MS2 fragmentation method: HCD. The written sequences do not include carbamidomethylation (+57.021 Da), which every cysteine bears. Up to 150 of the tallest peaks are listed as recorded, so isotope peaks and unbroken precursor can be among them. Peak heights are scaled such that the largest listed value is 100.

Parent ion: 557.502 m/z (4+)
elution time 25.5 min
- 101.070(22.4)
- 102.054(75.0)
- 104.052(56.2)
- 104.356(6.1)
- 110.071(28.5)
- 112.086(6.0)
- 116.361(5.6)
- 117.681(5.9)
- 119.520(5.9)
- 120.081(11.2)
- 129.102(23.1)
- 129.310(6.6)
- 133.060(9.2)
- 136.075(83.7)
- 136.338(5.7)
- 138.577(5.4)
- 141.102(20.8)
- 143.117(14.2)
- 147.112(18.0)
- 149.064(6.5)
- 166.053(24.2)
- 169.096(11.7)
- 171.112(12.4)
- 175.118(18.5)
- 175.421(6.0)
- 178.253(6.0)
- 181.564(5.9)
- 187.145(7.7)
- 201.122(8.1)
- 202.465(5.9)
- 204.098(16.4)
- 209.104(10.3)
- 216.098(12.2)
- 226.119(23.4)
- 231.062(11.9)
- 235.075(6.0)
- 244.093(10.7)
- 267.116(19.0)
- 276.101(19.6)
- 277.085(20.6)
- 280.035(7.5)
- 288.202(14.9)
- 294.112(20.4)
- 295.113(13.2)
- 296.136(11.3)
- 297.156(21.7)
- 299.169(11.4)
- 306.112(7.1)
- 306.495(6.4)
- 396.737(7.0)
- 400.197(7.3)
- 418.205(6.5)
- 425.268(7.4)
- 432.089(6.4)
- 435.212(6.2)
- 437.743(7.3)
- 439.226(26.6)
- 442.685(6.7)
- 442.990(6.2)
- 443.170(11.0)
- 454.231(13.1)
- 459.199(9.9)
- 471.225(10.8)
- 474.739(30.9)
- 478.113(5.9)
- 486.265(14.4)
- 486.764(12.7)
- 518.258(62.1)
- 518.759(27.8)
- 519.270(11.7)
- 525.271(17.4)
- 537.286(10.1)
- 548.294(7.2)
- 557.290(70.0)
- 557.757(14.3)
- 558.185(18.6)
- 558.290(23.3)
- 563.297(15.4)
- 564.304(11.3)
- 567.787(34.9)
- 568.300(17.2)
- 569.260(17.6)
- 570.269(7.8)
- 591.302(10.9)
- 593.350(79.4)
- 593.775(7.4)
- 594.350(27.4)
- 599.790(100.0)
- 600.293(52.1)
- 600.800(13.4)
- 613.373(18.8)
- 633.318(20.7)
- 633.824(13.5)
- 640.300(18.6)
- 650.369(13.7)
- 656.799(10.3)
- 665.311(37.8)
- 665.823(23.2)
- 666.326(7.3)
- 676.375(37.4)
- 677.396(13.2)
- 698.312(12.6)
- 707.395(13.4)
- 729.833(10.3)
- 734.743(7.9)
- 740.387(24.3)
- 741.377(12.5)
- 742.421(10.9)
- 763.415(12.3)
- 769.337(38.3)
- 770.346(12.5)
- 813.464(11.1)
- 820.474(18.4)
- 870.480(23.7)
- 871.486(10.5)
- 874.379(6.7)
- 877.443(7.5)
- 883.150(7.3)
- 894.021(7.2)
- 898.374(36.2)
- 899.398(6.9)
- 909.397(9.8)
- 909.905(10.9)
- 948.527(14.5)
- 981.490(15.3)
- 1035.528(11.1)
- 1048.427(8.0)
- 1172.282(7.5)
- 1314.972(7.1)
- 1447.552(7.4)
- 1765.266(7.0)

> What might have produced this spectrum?
APQLDDEEMYSAHM(+15.99)PAHLR
Probability: 0.99
Could also be: none close

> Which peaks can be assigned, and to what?
y1 +R at 175.12; y2 +L at 288.20; y3 +H at 425.27; y5 +PA at 593.35; y6 +M(+15.99) at 740.39; y7 +H at 877.44; y7(2+) at 439.23; y8(2+) +A at 474.74; y9 +S at 1035.53; y9(2+) at 518.26; y10(2+) +Y at 599.79; y10(3+) at 400.20; y11(2+) +M at 665.31; y12(2+) +E at 729.83; b2 +AP at 169.10; b3 +Q at 297.16; b5 +LD at 525.27; b6 +D at 640.30; b7 +E at 769.34; b8 +E at 898.37; y9-CH4SO(2+) at 486.27; y11-NH3(2+) at 656.80; a2 at 141.10; internal-AH at 209.10; internal-PQ at 226.12; internal-DD at 231.06; internal-MY-CO at 267.12; internal-MY at 295.11; internal-SAH at 296.14; internal-SAHM(+15.99) at 443.17; internal-PQLD at 454.23; internal-YSAH at 459.20; internal-PQLDD at 569.26; immonium Q at 101.07; immonium E at 102.05; immonium M at 104.05; immonium H at 110.07; immonium R-NH3 at 112.09; immonium Y at 136.08; y9-CH4SO(2+) M+1 at 486.76; y9(2+) M+1 at 518.76; y5 M+1 at 594.35; y10(2+) M+1 at 600.29; y10(2+) M+2 at 600.80; b7 M+1 at 770.35